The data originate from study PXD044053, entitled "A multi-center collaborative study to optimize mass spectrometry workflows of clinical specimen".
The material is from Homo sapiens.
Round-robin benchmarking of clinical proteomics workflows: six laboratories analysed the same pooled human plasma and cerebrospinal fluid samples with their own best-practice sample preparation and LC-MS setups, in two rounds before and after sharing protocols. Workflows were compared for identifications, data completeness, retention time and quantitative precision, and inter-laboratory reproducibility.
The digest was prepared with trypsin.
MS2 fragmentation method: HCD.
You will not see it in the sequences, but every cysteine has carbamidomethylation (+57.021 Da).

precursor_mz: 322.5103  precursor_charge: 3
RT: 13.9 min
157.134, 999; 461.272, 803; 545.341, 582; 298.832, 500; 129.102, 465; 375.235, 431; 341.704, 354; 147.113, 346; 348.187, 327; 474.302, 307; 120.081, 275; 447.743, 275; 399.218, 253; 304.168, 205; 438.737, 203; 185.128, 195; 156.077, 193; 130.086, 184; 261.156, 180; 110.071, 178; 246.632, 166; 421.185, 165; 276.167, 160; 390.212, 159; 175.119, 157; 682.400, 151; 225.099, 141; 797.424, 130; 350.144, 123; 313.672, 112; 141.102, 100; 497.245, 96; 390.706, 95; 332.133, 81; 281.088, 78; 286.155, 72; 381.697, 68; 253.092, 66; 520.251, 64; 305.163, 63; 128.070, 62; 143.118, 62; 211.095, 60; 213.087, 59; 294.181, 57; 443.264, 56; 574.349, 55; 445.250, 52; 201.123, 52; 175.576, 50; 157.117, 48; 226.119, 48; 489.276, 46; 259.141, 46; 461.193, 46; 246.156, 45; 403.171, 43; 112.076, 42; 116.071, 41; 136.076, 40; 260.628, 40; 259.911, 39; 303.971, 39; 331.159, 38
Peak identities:
* 175.119 = y1 +R
* 276.167 = y2 +T
* 375.235 = y3 +V
* 474.302 = y4 +V
* 545.341 = y5 +A
* 682.400 = y6 +H
* 341.704 = y6^2+
* 797.424 = y7 +N(deam)
* 399.218 = y7^2+
* 447.743 = y8^2+ +P
* 298.832 = y8^3+
* 421.185 = b4
* 211.095 = b4^2+
* 259.141 = y2-17
* 390.212 = y7-18^2+
* 390.706 = y7-17^2+
* 438.737 = y8-18^2+
* 403.171 = b4-18
* 141.102 = a2
* 350.144 = internal PN(deam)H
* 520.251 = internal PN(deam)HAV
* 110.071 = imm. H
Peptide matches:
1. APN(deam)HAVVTR | 0.99
Modifications: deamidation on N3 | Monoisotopic mass: 964.5090 Da | Bonds covered: 8 of 8 | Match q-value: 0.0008 | Measured neutral mass: 964.509 Da | Residues whose order the peaks leave open: none